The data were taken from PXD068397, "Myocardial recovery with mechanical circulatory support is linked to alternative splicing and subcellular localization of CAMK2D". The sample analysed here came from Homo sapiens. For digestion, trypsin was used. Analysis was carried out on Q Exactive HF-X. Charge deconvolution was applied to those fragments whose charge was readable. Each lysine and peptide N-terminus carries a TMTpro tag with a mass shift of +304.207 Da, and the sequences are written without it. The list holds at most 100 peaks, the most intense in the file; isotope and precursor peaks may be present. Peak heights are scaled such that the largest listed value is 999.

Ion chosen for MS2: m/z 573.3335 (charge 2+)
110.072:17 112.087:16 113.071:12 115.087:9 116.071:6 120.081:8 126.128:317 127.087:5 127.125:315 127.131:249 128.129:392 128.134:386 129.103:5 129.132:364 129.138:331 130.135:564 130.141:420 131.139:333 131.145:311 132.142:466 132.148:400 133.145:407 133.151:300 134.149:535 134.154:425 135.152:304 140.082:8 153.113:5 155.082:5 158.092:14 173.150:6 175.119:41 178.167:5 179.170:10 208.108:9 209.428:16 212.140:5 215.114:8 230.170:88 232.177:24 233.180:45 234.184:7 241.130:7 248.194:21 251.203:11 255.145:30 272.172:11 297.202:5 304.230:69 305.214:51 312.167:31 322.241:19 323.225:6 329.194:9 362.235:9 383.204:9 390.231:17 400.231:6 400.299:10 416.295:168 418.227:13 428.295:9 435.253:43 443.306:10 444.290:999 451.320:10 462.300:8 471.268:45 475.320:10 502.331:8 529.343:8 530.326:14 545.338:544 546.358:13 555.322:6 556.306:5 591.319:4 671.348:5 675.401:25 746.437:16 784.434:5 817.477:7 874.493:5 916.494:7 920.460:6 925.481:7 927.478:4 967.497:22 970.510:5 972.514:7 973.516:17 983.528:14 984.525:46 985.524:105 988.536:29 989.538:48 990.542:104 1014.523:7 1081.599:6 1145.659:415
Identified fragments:
ion	m/z
immonium R-17	112.087
reporter ion	126.128
reporter ion	127.125
reporter ion	127.131
reporter ion	128.129
reporter ion	128.134
reporter ion	129.132
reporter ion	129.138
reporter ion	130.135
reporter ion	130.141
reporter ion	131.139
reporter ion	131.145
reporter ion	132.142
reporter ion	132.148
reporter ion	133.145
reporter ion	133.151
reporter ion	134.149
reporter ion	134.154
reporter ion	135.152
y1-17	158.092
y1	175.119
y2-17	255.145
y2	272.172
intact tag	305.214
y3-17	312.167
y3	329.194
b1	362.235
y4-17	383.204
y4	400.231
y5	471.268
b2	475.320
b3	546.358
y7	671.348
b4	675.401
b5	746.437
y8	784.434
b6	817.477
b7	874.493
precursor	1145.659
First choice: GLAEAAGPR - 90%
Molecular formula: C43[13C]7H85N13[15N]2O15
Precursor mass error: -0.1 ppm
Share of listed intensity explained: 73%
Species: Homo sapiens
Measured neutral mass: 1144.652 Da